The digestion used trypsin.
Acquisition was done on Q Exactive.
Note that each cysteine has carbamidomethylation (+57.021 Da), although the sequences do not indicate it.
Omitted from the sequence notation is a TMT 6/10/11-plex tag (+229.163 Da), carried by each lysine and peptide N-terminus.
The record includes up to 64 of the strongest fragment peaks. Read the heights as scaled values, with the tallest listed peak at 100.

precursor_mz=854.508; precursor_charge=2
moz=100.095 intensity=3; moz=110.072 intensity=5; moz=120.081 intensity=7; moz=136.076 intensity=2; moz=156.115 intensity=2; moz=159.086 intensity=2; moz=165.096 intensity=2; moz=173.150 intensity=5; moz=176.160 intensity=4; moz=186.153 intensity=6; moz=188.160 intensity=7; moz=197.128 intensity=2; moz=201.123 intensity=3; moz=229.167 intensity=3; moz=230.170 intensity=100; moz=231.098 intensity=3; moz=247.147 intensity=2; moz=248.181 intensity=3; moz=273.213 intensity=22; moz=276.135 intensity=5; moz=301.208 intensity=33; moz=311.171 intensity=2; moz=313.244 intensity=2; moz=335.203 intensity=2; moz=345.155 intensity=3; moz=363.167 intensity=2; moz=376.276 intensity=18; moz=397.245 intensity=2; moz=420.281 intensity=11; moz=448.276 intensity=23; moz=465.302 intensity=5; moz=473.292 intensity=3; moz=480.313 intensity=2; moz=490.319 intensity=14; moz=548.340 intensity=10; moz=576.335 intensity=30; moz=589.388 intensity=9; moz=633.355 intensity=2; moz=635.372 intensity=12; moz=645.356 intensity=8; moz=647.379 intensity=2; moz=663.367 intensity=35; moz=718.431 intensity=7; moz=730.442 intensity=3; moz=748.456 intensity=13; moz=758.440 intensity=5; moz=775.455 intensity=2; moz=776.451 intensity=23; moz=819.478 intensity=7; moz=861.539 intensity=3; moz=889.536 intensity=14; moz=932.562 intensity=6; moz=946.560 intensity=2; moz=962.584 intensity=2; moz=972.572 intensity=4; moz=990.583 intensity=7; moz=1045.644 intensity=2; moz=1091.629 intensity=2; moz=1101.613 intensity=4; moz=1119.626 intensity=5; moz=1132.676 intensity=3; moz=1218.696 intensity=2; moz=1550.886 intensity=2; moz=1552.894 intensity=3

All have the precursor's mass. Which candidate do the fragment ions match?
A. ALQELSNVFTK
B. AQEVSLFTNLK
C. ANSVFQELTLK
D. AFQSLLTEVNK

The answer is D.

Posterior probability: 99%
Fragment annotation:
whole tag: 230.170
b4: 663.367
b1: 301.208
b3: 576.335
b5: 776.451
b2: 448.276
a1: 273.213
y1: 376.276
b6: 889.536
y2: 490.319
a5: 748.456
a4: 635.372
a2: 420.281
a3: 548.340
y3: 589.388
b4-H2O: 645.356
imm(F): 120.081
b7: 990.583
y4: 718.431
y5: 819.478
y6: 932.562
b8: 1119.626
b5-H2O: 758.440
internal-FQ: 276.135
b7-H2O: 972.572
b8-H2O: 1101.613
internal-FQS-H2O: 345.155
y8: 1132.676
internal-TE: 231.098
y2-NH3: 473.292
internal-SL: 201.123
a6: 861.539
b9: 1218.696
internal-FQS: 363.167
y7: 1045.644
a7: 962.584
a8: 1091.629